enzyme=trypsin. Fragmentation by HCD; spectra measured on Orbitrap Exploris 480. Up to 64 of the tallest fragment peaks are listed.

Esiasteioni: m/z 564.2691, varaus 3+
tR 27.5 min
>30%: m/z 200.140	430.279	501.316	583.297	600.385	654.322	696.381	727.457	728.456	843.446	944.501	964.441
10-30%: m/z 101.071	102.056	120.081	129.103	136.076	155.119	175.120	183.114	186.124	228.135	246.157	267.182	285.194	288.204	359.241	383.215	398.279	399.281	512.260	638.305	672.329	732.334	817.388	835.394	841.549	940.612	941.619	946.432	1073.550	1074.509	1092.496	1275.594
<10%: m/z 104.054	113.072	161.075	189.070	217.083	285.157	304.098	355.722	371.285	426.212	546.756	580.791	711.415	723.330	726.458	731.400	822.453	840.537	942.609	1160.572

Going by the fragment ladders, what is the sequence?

Precursor m/z = 564.2691, charge = 3+, neutral mass = 1689.785 Da.

From a start of water plus a proton (19.018), the y ions read from the C-terminal end:
y1 175.120: +156.102 = R
y2 246.157: +71.037 = A
y3 383.215: +137.058 = H
y4 512.260: +129.045 = E
y5 583.297: +71.037 = A
y6 696.381: +113.084 = L/I
y7 843.446: +147.065 = F
y8 944.501: +101.055 = T
y9 1073.550: +129.049 = E
y10 1160.572: +87.022 = S
y11 1275.594: +115.022 = D
Spacing between the final y ion and MH+: 415.20 = residues not identified by this step

For the b series, read from the N-terminus and start from a proton (1.007):
b2 228.135: +227.128 = maybe A + R, or L/I + N, or Q + V; order not shown
b3 285.157: +57.022 = G

The complement of y 1275.594 lies 131.05 from b 285.157: M

Partial sequence: {227.128}GMDSETFLAEHAR. L = Leu or Ile.

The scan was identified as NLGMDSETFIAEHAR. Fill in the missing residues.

227.128 = NL (calculated 227.127)
Peptide mass: 1689.778 Da (calculated).

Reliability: 99%
Matched peaks: a2 at 200.140; y5 at 583.297; y6 at 696.381; y7 at 843.446; y8 at 944.501; b2 at 228.135; y4 at 512.260; y13++ at 732.334; y3 at 383.215; immonium E at 102.056; y1 at 175.120; immonium F at 120.081; y11 at 1275.594; y11++ at 638.305; y2 at 246.157; y9 at 1073.550; y10++ at 580.791; int(GMD) at 304.098; y10 at 1160.572; b13++ at 723.330; b3 at 285.157; immonium M at 104.054
Probably mixed in: ETGRIDYEQVAALAR, 3+, precursor 564.63. Ions: y3 at 359.241; y4 at 430.279; y5 at 501.316; y6 at 600.385; b7 at 835.394; b8 at 964.441; b9 at 1092.496